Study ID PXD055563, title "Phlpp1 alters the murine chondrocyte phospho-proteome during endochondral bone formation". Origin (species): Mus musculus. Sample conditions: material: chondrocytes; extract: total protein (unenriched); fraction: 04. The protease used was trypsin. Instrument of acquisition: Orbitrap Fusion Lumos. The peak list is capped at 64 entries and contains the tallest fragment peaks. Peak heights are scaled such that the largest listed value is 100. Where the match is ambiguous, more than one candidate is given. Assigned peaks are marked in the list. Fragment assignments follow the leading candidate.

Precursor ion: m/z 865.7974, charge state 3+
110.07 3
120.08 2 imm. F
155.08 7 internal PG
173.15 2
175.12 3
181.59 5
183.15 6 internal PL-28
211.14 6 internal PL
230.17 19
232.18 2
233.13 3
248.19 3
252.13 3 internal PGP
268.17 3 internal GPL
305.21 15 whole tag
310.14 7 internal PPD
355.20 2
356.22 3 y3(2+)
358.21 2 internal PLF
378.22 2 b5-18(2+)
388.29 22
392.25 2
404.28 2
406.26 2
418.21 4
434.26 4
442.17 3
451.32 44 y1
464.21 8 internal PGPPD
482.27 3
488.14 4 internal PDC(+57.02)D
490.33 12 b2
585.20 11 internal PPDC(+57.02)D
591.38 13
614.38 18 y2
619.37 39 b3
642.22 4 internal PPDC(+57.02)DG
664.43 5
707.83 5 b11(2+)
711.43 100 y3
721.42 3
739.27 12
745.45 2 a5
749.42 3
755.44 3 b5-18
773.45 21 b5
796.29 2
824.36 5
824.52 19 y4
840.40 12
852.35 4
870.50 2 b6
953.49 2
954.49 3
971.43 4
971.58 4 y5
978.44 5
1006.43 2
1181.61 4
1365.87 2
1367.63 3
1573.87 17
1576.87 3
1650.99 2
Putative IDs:
1. K(+304.21)GEPGPPDC(+57.02)DGPLFLPYK(+304.21) (good, 95%)
Mods: a TMTpro tag on K1, carbamidomethylation on C9 and a TMTpro tag on K18
Theoretical neutral mass: 2594.3700 Da
Mass error: +0.1 ppm
Backbone bonds with an ion: 10 of 17
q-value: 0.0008